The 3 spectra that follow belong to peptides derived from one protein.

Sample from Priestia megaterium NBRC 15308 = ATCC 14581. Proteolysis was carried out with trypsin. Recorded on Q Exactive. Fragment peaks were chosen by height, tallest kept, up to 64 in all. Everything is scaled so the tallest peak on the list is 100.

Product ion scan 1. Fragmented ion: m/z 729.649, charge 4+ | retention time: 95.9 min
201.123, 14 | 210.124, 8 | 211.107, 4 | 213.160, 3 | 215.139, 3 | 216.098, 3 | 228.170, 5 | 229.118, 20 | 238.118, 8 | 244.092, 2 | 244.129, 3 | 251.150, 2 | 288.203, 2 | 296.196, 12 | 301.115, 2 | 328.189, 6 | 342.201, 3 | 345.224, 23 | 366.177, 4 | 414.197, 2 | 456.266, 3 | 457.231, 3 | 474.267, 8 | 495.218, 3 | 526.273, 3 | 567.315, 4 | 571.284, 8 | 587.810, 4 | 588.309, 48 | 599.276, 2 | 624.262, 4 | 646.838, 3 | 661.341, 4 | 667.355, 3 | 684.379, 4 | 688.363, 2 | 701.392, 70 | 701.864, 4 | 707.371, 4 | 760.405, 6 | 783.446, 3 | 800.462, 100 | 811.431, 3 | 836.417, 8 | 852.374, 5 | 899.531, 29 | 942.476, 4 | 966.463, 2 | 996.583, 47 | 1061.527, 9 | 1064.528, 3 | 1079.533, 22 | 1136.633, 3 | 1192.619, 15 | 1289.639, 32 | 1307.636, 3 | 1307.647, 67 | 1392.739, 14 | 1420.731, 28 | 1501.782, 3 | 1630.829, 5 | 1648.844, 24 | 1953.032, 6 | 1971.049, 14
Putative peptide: EVVKEVEEHIDIVEIGTPVVINEGLR [very high, 99%]
Peak assignments: 800.46: y7, 701.39: y6, 1307.65: b11, 588.31: y5, 996.58: y9, 1289.64: b11-H2O, 899.53: y8, 1420.73: b12, 1648.84: b14, 345.22: y3, 1079.53: b9, 229.12: b2, 1192.62: b10, 201.12: a2, 1392.74: a12, 296.20: internal-PVV, 1061.53: b9-H2O, 474.27: y4, 571.28: y5-NH3, 760.41: b13 2+, 328.19: b3, 1630.83: b14-H2O, 228.17: internal-VK, 701.86: b12-H2O 2+, 211.11: b2-H2O, 567.32: b5-H2O, 942.48: b8, 587.81: b10-H2O 2+, 366.18: internal-HID, 1501.78: b13-H2O, 495.22: internal-VEEH, 213.16: internal-IV, 216.10: internal-NE-CO, 457.23: internal-DIVE, 1136.63: y11-H2O, 342.20: internal-IDI, 251.15: internal-HI, 288.20: y2, 301.12: internal-NEG, 414.20: internal-INEG, 244.09: internal-NE

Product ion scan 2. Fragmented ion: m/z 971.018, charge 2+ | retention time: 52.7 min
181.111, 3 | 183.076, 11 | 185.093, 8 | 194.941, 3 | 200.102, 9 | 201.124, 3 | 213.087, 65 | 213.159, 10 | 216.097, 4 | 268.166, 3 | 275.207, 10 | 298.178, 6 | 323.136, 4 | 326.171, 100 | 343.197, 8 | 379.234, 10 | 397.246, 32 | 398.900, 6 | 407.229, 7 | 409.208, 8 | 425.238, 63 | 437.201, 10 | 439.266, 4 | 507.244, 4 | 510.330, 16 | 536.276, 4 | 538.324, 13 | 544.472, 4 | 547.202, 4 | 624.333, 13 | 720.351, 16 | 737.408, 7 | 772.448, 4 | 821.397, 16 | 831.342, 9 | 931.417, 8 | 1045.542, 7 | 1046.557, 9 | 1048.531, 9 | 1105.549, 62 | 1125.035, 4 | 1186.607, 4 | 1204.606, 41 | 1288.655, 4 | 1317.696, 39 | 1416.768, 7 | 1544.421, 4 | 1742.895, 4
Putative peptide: AQPDLVIVGGGITSQDDKK [very high, 99%]
Peak assignments: 326.17: internal-PDL, 425.24: internal-PDLV, 1105.55: y11, 1204.61: y12, 1317.70: y13, 821.40: y7, 720.35: y6, 538.32: internal-PDLVI, 624.33: b6, 183.08: b2-NH3, 275.21: y2, 200.10: b2, 1048.53: y10, 1416.77: y14, 1186.61: y12-H2O

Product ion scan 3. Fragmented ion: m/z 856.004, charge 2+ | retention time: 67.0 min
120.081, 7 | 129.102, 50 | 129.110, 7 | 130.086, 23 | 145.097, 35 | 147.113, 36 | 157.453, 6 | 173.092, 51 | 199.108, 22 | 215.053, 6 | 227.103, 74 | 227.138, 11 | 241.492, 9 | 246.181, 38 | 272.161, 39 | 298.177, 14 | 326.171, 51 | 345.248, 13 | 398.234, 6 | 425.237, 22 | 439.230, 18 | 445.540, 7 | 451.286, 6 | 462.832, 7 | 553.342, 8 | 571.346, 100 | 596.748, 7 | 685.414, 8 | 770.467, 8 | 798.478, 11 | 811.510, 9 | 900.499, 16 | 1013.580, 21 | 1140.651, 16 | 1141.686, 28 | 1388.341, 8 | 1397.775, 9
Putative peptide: TAVAGGIKLESLPEVVK [very high, 99%]
Peak assignments: 571.35: y5, 227.10: internal-PE, 326.17: internal-PEV, 173.09: b2, 129.10: y1-H2O, 272.16: b3, 246.18: y2, 147.11: y1, 145.10: a2, 1141.69: y10, 130.09: y1-NH3, 199.11: internal-PE-CO, 425.24: internal-PEVV, 1013.58: y9, 439.23: b6-H2O, 1140.65: b12, 900.50: y8, 298.18: internal-SLP, 345.25: y3, 811.51: b9, 553.34: y5-H2O

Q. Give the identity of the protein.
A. 3-hexulose-6-phosphate synthase (hxlA, A0A0B6A5I4).

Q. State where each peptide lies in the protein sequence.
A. EVVKEVEEHIDIVEIGTPVVINEGLR (17-42), TAVAGGIKLESLPEVVK (162-178), AQPDLVIVGGGITSQDDKK (179-197).

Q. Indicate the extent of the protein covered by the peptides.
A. Covered: 62 of 209 residues = 30%.